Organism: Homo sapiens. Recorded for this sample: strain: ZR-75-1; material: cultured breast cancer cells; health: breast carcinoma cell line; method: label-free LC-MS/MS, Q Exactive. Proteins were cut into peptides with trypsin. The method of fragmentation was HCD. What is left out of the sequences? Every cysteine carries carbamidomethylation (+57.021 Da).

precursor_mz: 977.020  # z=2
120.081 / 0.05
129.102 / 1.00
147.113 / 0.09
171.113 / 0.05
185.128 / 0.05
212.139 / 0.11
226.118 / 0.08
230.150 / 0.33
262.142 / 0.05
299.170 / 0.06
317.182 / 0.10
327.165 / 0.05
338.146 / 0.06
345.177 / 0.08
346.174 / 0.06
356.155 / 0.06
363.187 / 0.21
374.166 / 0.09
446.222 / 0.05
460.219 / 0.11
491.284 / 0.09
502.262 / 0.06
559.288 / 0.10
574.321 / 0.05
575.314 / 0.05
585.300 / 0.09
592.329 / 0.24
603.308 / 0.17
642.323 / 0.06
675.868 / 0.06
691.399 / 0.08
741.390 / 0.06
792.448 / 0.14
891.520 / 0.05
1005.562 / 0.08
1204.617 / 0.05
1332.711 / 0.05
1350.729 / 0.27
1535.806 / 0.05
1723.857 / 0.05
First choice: TKSTGGAPTFNVTVTKTDK (almost certain)
Modifications: none
Formula: C84H141N23O30
Calculated mass: 1952.0215 Da
Share of listed intensity explained: 87%
Cleavages seen: 13 of 18
Protein: Profilin-1 (PFN1, P07737)
Location: 90-108
Species: Homo sapiens
Identified fragments:
120.081	imm(F)
129.102	y1-H2O+
147.113	y1+
212.139	b2-H2O+
226.118	int. GAP
230.150	b2+
262.142	y2+
299.170	b3-H2O+
317.182	b3+
327.165	int. GAPT
345.177	y3-H2O+
346.174	int. PTF
363.187	y3+
446.222	int. TKTD
460.219	int. PTFN
491.284	y4+
559.288	int. PTFNV
574.321	y5-H2O+
575.314	a7+
585.300	b7-H2O+
592.329	y5+
603.308	b7+
675.868	y12++
691.399	y6+
792.448	y7+
891.520	y8+
1005.562	y9+
1332.711	y12-H2O+
1350.729	y12+
1535.806	y15+